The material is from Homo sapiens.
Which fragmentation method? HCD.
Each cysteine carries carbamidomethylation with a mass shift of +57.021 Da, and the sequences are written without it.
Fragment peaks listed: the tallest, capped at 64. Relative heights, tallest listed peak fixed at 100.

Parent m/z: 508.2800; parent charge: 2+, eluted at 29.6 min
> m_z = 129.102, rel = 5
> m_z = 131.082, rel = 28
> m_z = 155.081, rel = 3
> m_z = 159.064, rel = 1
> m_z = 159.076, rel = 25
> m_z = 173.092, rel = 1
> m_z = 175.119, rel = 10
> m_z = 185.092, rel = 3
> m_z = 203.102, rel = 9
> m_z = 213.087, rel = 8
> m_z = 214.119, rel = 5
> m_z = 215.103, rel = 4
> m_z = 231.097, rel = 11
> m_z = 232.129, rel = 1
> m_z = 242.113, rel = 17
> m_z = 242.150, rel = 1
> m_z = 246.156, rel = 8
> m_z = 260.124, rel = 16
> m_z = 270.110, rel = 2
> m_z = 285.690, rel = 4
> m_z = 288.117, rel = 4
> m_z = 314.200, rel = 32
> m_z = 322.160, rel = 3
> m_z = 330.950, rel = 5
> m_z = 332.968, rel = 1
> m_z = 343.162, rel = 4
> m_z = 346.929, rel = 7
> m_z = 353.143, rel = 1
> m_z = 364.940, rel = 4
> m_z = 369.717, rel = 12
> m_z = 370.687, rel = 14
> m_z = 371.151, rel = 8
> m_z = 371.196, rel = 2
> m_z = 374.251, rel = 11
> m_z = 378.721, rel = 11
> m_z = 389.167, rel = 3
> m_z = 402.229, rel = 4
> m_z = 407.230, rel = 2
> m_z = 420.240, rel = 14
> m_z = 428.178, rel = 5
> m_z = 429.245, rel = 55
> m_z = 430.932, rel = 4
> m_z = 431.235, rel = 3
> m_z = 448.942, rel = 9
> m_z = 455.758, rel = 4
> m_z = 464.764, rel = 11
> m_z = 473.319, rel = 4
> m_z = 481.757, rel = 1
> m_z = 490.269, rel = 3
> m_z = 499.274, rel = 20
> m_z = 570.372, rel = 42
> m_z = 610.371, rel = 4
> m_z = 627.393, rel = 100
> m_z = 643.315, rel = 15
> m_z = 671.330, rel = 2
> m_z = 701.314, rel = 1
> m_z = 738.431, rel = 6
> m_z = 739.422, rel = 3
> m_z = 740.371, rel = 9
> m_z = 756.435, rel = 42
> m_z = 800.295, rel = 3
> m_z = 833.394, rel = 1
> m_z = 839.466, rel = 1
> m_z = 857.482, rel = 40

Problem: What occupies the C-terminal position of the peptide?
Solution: Arginine [R].

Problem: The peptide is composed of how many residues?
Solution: The peptide is 10 residues long.

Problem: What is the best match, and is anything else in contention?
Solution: {"SATEGPVKAR": 0.99}

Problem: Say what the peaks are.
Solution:
y1: 175.119
y2: 246.156
y3: 374.251
y4: 473.319
y5: 570.372
y5^2+: 285.690
y6: 627.393
y6^2+: 314.200
y7: 756.435
y7^2+: 378.721
y8: 857.482
y8^2+: 429.245
y9^2+: 464.764
b2: 159.076
b3: 260.124
b4: 389.167
y6-17: 610.371
y7-18: 738.431
y7-18^2+: 369.717
y8-18: 839.466
y8-18^2+: 420.240
y9-18^2+: 455.758
b3-18: 242.113
b5-18: 428.178
a2: 131.082
a3: 232.129
precursor-18^2+: 499.274
int GP: 155.081
int AT: 173.092
int TE-28: 203.102
int TE-18: 213.087
int TE: 231.097
int TEG-18: 270.110
int TEG: 288.117

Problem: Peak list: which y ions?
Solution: y1, y2, y3, y4, y5, y6, y7, y8 and y9.

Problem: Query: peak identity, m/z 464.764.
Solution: The ion y9^2+ accounts for m/z 464.764: the last 9 residues (ATEGPVKAR), charge 2+.

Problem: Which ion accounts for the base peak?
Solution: The identity of the m/z 627.393 peak is y6: the last 6 residues (GPVKAR), charge 1+.